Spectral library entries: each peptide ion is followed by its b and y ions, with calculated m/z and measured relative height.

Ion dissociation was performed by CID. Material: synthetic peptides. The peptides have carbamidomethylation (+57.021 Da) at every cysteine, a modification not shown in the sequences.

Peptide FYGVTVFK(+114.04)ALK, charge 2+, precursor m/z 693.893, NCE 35
260.197	3	y2
311.139	22	b2
331.234	7	y3
368.160	25	b3
460.782	4	y7²⁺
467.229	13	b4
510.316	2	y8²⁺
538.827	25	y9²⁺
568.277	5	b5
573.372	16	y4
620.358	9	y10²⁺
620.840	3	b10²⁺
667.345	9	b6
720.440	47	y5
814.413	3	b7
819.509	27	y6
920.556	100	y7
1019.625	7	y8
1056.551	9	b8
1076.646	53	y9
1127.588	6	b9
1239.710	2	y10
1240.672	17	b10

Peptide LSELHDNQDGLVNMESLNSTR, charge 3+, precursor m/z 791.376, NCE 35
276.167	6	y2
330.166	1	b3
363.199	14	y3
443.250	2	b4
469.224	2	y8²⁺
477.242	48	y4
526.736	19	b9²⁺
555.247	14	b10²⁺
575.780	25	y10²⁺
580.309	5	b5
590.326	25	y5
611.789	42	b11²⁺
632.322	6	y11²⁺
660.832	19	y12²⁺
661.323	72	b12²⁺
677.358	71	y6
695.336	4	b6
718.346	61	y13²⁺
782.375	31	y14²⁺
783.865	32	b14²⁺
806.400	87	y7
809.379	3	b7
839.397	24	y15²⁺
848.386	58	b15²⁺
891.902	27	b16²⁺
896.910	2	y16²⁺
937.441	42	y8
948.444	32	b17²⁺
965.440	5	y17²⁺
1005.465	31	b18²⁺
1048.981	20	b19²⁺
1051.484	100	y9
1052.464	52	b9
1086.503	1	y19²⁺
1099.505	6	b20²⁺
1109.486	9	b10
1150.552	22	y10
1222.570	30	b11
1320.658	3	y12
1321.638	23	b12
1435.685	3	y13

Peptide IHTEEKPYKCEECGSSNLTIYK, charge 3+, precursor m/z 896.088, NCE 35
251.150	3	b2
310.176	4	y2
352.198	2	b3
419.737	2	y7²⁺
423.260	5	y3
463.253	1	y8²⁺
481.241	4	b4
524.308	6	y4
563.798	3	b9²⁺
571.779	2	y10²⁺
610.283	8	b5
637.392	3	y5
643.814	2	b10²⁺
700.822	3	y12²⁺
708.335	5	b11²⁺
738.378	6	b6
751.435	4	y6
772.856	6	b12²⁺
780.837	7	y13²⁺
835.431	3	b7
838.467	10	y7
844.885	7	y14²⁺
852.871	35	b13²⁺
881.382	6	b14²⁺
924.898	3	b15²⁺
925.499	4	y8
926.416	1	y15²⁺
968.414	2	b16²⁺
974.943	31	y16²⁺
982.520	9	y9
998.494	3	b8
1025.436	2	b17²⁺
1038.990	15	y17²⁺
1081.978	4	b18²⁺
1103.511	12	y18²⁺
1126.589	5	b9
1132.502	5	b19²⁺
1142.551	16	y10
1168.033	13	y19²⁺
1189.044	21	b20²⁺
1218.557	100	y20²⁺
1270.575	12	b21²⁺
1271.594	9	y11
1400.636	5	y12
1544.705	1	b12
1560.667	5	y13
1948.878	2	y16

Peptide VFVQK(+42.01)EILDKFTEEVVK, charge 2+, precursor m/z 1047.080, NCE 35
345.250	7	y3
346.213	6	b3
474.271	21	b4
500.297	1	b8²⁺
547.790	2	y9²⁺
557.811	5	b9²⁺
603.335	10	y5
604.332	3	y10²⁺
621.858	5	b10²⁺
644.377	14	b5
660.874	3	y11²⁺
695.392	5	b11²⁺
704.383	18	y6
725.395	1	y12²⁺
745.916	6	b12²⁺
773.419	24	b6
810.438	33	b13²⁺
851.451	45	y7
874.477	41	y14²⁺
874.959	26	b14²⁺
886.503	40	b7
924.493	76	b15²⁺
974.027	9	b16²⁺
979.546	100	y8
997.546	21	y16²⁺
999.587	39	b8
1094.573	51	y9
1114.614	35	b9
1207.657	54	y10
1242.709	9	b10
1320.741	42	y11
1389.778	21	b11
1449.784	44	y12
1490.825	10	b12
1619.868	34	b13
1747.948	4	y14
1748.911	14	b14
1847.979	12	b15
1947.047	5	b16

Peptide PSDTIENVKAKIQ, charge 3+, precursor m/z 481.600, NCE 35
147.076	2	y1
185.092	3	b2
260.160	3	y2
294.197	2	y5²⁺
300.119	4	b3
343.732	3	y6²⁺
388.255	2	y3
401.167	12	b4
459.293	9	y4
465.274	6	y8²⁺
514.251	2	b5
521.816	7	y9²⁺
572.340	12	y10²⁺
587.388	10	y5
592.320	5	b11²⁺
629.854	67	y11²⁺
643.293	2	b6
648.862	5	b12²⁺
673.370	100	y12²⁺
686.456	2	y6
757.336	3	b7
800.499	2	y7
856.405	2	b8
929.541	1	y8

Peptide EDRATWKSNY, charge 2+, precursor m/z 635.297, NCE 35
296.124	8	y2
349.169	2	y5²⁺
383.156	12	y3
399.693	1	y6²⁺
401.178	7	b3
435.211	2	y7²⁺
444.222	4	b7²⁺
472.215	13	b4
487.738	25	b8²⁺
511.251	18	y4
513.262	73	y8²⁺
544.760	71	b9²⁺
570.775	56	y9²⁺
573.263	21	b5
697.330	13	y5
759.342	57	b6
798.378	5	y6
869.415	18	y7
887.437	100	b7
974.469	14	b8
1088.512	3	b9
1140.543	1	y9

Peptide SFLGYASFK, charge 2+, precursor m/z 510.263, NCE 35
235.108	46	b2
294.181	2	y2
348.192	23	b3
381.213	6	y3
393.213	14	y7²⁺
405.213	5	b4
452.250	8	y4
466.747	2	y8²⁺
568.277	4	b5
615.314	11	y5
639.314	3	b6
672.335	77	y6
726.346	2	b7
785.419	100	y7
873.414	1	b8

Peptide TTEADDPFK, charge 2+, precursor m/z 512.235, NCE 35
203.103	23	b2
294.181	2	y2
332.145	5	b3
391.234	27	y3
403.182	6	b4
411.187	4	y7²⁺
461.711	8	y8²⁺
506.261	12	y4
621.288	13	y5
633.236	15	b6
692.325	29	y6
730.289	1	b7
821.368	100	y7
877.357	3	b8
922.415	2	y8

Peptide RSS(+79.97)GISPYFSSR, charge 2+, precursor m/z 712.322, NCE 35
244.140	24	b2
262.151	4	y2
349.183	10	y3
411.139	5	b3
464.700	2	b8²⁺
468.160	4	b4
496.251	16	y4
538.234	1	b9²⁺
581.244	64	b5
590.755	2	y10²⁺
625.266	5	b11²⁺
634.271	3	y11²⁺
659.315	9	y5
668.276	16	b6
756.367	62	y6
765.329	4	b7
843.400	79	y7
928.392	11	b8
956.484	9	y8
1013.505	100	y9
1075.461	11	b9
1162.493	6	b10
1180.503	26	y10
1249.525	1	b11
1267.535	4	y11

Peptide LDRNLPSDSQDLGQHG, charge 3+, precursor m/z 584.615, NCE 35
171.082	1	y3²⁺
199.593	1	y4²⁺
213.098	8	y2
229.118	4	b2
256.135	3	y5²⁺
306.677	1	b5²⁺
313.648	1	y6²⁺
341.157	12	y3
355.203	10	b6²⁺
377.678	8	y7²⁺
385.219	10	b3
398.178	64	y4
421.194	11	y8²⁺
456.233	33	b8²⁺
478.707	4	y9²⁺
499.262	39	b4
511.262	71	y5
522.223	12	y10²⁺
563.778	78	b10²⁺
570.749	62	y11²⁺
612.346	100	b5
621.291	40	b11²⁺
626.289	83	y6
627.291	29	y12²⁺
677.833	64	b12²⁺
684.313	15	y13²⁺
706.344	15	b13²⁺
709.399	11	b6
754.348	31	y7
762.363	19	y14²⁺
770.374	12	b14²⁺
796.431	14	b7
819.877	11	y15²⁺
838.903	4	b15²⁺
841.380	21	y8
911.458	18	b8
956.407	6	y9
998.490	6	b9
1043.439	8	y10

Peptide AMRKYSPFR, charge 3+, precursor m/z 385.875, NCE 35
175.119	49	y1
203.085	3	b2
210.124	37	y3²⁺
253.640	11	y4²⁺
322.187	17	y2
325.676	40	b5²⁺
335.171	9	y5²⁺
359.186	6	b3
369.192	60	b6²⁺
417.718	6	b7²⁺
419.240	100	y3
477.269	40	y7²⁺
487.281	49	b4
491.252	17	b8²⁺
506.272	40	y4
542.790	17	y8²⁺
650.344	9	b5
669.336	6	y5
737.376	6	b6

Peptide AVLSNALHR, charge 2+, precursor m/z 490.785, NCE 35
171.113	9	b2
175.119	7	y1
284.197	5	b3
305.675	3	y5²⁺
312.178	14	y2
349.191	10	y6²⁺
371.229	3	b4
405.733	100	y7²⁺
425.262	15	y3
455.267	11	y8²⁺
485.272	1	b5
496.299	5	y4
556.309	4	b6
610.342	16	y5
669.393	2	b7
697.374	44	y6
806.452	9	b8
810.458	36	y7

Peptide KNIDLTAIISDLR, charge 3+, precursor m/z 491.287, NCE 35
175.119	3	y1
288.203	100	y2
302.177	23	y5²⁺
356.229	5	b3
358.719	15	y6²⁺
378.716	10	b7²⁺
394.237	4	y7²⁺
403.230	32	y3
435.258	59	b8²⁺
471.256	3	b4
535.316	44	b10²⁺
584.340	3	b5
592.830	7	b11²⁺
603.346	75	y5
649.372	3	b12²⁺
685.388	6	b6
716.430	7	y6
756.425	52	b7
787.467	1	y7
869.509	45	b8

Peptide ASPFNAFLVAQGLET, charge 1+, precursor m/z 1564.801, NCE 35
517.241	2	b5
588.278	3	b6
618.309	2	y6
717.378	6	y7
735.346	2	b7
830.462	12	y8
848.430	10	b8
947.499	49	b9
977.530	4	y9
1018.536	30	b10
1048.567	2	y10
1146.594	39	b11
1162.610	2	y11
1203.616	25	b12
1316.700	66	b13
1406.731	28	y13
1445.742	100	b14